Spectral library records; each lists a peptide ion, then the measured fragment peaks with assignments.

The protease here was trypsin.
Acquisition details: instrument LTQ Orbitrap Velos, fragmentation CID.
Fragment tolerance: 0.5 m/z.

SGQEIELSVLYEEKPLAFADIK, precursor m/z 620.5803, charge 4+
    437.9[104] y8²⁺
    463.4[147]
    472.5[45]
    475.4[69]
    501.7[36]
    502.5[42]
    513.1[100] y13³⁺
    515.2[39] b5
    529.0[145] b10²⁺
    536.0[33]
    546.0[60]
    566.6[117] y10²⁺
    575.4[38] y5-H2O
    593.5[59] y5
    602.5[73]
    603.4[90]
    610.6[56] b11²⁺
    631.1[88] y11²⁺
    644.3[57] b6
    664.5[46] y6
    712.7[999] y12²⁺
    713.5[138]
    757.4[58] b7
    760.4[33]
    769.2[523] y13²⁺
    770.1[74]
    803.7[48] b14²⁺
    818.3[76]
    819.2[43]
    823.7[32]
    826.5[72] b8-H2O
    827.5[34]
    844.5[49] b8
    862.3[121] y15²⁺
    874.6[60] y8
    925.5[121] b9-H2O
    926.6[40]
    943.6[133] b9
    944.6[80] b9 isotope
    1056.6[57] b10
Certainty: very high, 99%